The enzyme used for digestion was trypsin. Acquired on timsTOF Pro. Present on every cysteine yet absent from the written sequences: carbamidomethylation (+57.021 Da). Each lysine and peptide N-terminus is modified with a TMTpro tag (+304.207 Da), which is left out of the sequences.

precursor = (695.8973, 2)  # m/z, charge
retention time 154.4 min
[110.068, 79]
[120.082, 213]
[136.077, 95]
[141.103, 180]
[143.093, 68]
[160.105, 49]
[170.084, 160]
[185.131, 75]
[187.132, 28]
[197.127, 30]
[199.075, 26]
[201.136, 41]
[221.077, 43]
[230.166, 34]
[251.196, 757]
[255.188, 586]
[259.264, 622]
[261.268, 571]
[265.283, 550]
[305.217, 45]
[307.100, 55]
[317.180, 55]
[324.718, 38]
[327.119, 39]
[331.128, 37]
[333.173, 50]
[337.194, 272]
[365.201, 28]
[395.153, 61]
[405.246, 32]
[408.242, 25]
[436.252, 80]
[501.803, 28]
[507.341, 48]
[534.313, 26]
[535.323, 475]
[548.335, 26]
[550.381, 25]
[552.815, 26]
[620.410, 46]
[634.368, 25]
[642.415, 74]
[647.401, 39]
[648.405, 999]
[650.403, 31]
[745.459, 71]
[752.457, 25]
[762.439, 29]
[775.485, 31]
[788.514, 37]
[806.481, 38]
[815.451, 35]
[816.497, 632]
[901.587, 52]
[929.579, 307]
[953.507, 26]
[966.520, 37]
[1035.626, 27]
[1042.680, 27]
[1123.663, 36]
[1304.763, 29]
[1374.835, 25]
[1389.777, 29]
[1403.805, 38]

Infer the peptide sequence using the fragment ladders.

Precursor m/z 695.8973 at 2+ works out to 1389.780 Da neutral mass.

b series, read from the N-terminus, starting from a proton (1.007):
b1 436.252: +435.245 = M with the terminal +304.21
b2 535.323: +99.071 = V
b3 648.405: +113.082 = L/I
b4 745.459: +97.054 = P
b5 816.497: +71.038 = A
b6 929.579: +113.082 = L/I
From the end of the b ladder to the whole peptide (MH+, less water): 443.20 = an unresolved gap

What the steps support is MVLPAL[443.20 Da]; they leave the rest open. Each L may be isoleucine.

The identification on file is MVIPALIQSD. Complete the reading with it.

Gap 443.20 -> IQSD (443.202)
Peptide mass: 1389.786 Da (calculated).

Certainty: 99%
Matched peaks:
y2 221.077
b1 436.252
b2 535.323
b3 648.405
b4 745.459
b5 816.497
b6 929.579
y3-H2O 331.128
a3 620.410
a6 901.587